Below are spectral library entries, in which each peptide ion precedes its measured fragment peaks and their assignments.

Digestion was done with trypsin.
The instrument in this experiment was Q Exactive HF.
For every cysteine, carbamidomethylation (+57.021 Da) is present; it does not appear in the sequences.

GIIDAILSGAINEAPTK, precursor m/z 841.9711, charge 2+
120.081 22
129.102 9 y1-H2O
136.076 22
143.118 32 a2
147.113 15 y1
157.134 8 internal AI-CO
171.112 27 b2
185.128 8 internal AI
199.108 15 internal PT
199.180 15
200.139 9 internal IN-CO
201.122 8 internal LS
228.134 8 internal IN
229.118 22 internal ID
242.150 18 internal GAI
244.093 24 internal NE
248.160 14 y2
284.196 8 b3
300.154 41 internal IDA
327.200 13 y3-H2O
329.182 21 internal LSGA
345.213 100 y3
357.177 78 internal INE
413.239 17 internal IIDA
416.249 48 y4
442.265 39 a5
452.251 9 b5-H2O
470.261 93 b5
555.350 13 a6
557.288 15
583.342 27 b6
643.300 17
659.335 35 y6
772.415 22 y7
900.478 78 y9
987.509 97 y10
1100.595 100 y11
1213.670 35 y12
1284.711 13 y13
1399.738 18 y14
Match confidence: 0.99

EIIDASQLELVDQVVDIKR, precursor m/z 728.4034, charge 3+
175.119 24 y1
197.128 25
201.123 10 internal ID-CO
211.144 8
215.139 100 a2
216.098 18 internal SQ
225.123 12 b2-H2O
229.118 25 internal ID
243.134 38 b2
288.202 28
300.154 9 internal IDA
303.212 9 y2
338.207 9 b3-H2O
384.151 9
402.158 9 internal DASQ
416.297 23 y3
453.236 18 b4-H2O
515.244 10
531.323 20 y4
584.319 11
591.312 13
630.395 28 y5
683.387 33
713.918 9 y12++
714.416 10 y12++ isotope
754.370 13
757.371 12 b7
811.392 37
821.467 10 y14++
857.511 31 y7
914.501 9 y16++
914.992 15
958.466 24
971.532 9
972.545 64 y8
1071.613 48 y9
1093.609 10
1184.701 39 y10
1313.743 31 y11
1426.832 16 y12
Match confidence: 0.99

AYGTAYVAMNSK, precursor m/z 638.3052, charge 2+
92.017 13
101.071 6
110.071 24
120.081 14
129.102 47 y1-H2O
130.087 13 y1-NH3
136.076 89 Imm-Y
147.113 29 y1
160.042 12
171.113 6
173.129 7
175.119 19
178.053 41
186.087 6
192.015 5
201.124 12
207.112 58 a2
210.025 100
212.104 8
212.162 6
215.138 6
217.137 13
235.108 24 b2
252.036 18
351.189 12
378.007 8
408.997 7
427.009 21
442.983 7
479.225 7 y4
550.265 21 y5
606.834 24
621.012 14
649.330 12 y6
812.396 18 y7
814.514 62
837.949 8
883.430 7 y8
933.464 5
1041.500 12 y10
Match confidence: 0.99

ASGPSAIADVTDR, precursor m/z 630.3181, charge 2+
101.071 5
102.055 5
110.072 28
120.081 18
129.103 42
130.087 5
136.076 35
147.113 24
157.134 11
169.133 6
171.113 12
173.129 6
175.119 20 y1
178.053 31
187.071 13
199.180 23
201.123 6
210.025 100
211.019 13
215.139 9
227.175 5
242.149 15
243.133 10
252.036 12
300.156 5 internal IAD
490.263 5 y4
522.771 10 y10++
605.283 6 y5
676.326 34 y6
691.373 5
712.892 6
713.398 11
718.381 14
789.410 34 y7
790.402 5
860.439 12 y8
862.413 10
905.415 14
947.471 13 y9
1032.549 10
Match confidence: 0.99

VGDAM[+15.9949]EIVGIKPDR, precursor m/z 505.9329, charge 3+
110.071 34
120.081 70
129.102 99 a2
130.086 25
136.076 46
147.113 42
157.097 28 b2
159.076 19
173.129 31
175.119 69 y1
176.019 19
178.053 28
185.165 76
188.073 24
201.086 20
213.160 25
217.136 19
233.095 47
260.196 19
261.091 43
278.051 71
322.186 22
332.125 19
387.197 54 y3
436.229 100
471.075 36
513.798 21 y9++
515.295 37 y4
580.272 27
676.860 37 y13-CH4SO++
679.349 44
685.398 78 y6
708.863 33 y13++
709.376 19
750.377 82
784.466 90 y7
797.389 26
879.418 30
897.542 20 y8
1026.589 23 y9
Match confidence: 0.99

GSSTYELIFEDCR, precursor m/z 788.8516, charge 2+
110.072 48
120.081 32 Imm-F
129.102 43
130.086 13
136.076 64 Imm-Y
147.113 26
173.128 100
175.119 22 y1
185.165 15
199.180 45 internal LI-CO
201.123 67
210.026 14
213.159 16
227.175 17 internal LI
228.135 15
229.118 26
233.095 18
249.159 23
258.145 14
277.155 12
315.129 14 b4-H2O
335.149 75 y2
342.202 12
450.174 15 y3
579.216 19 y4
679.305 18
689.277 15
724.796 12
726.286 82 y5
804.465 17
839.370 62 y6
906.431 16
952.455 50 y7
960.466 12
1032.493 14
1073.546 12
1076.529 15
1081.494 48 y8
1244.565 26 y9
1349.612 17
Match confidence: 0.99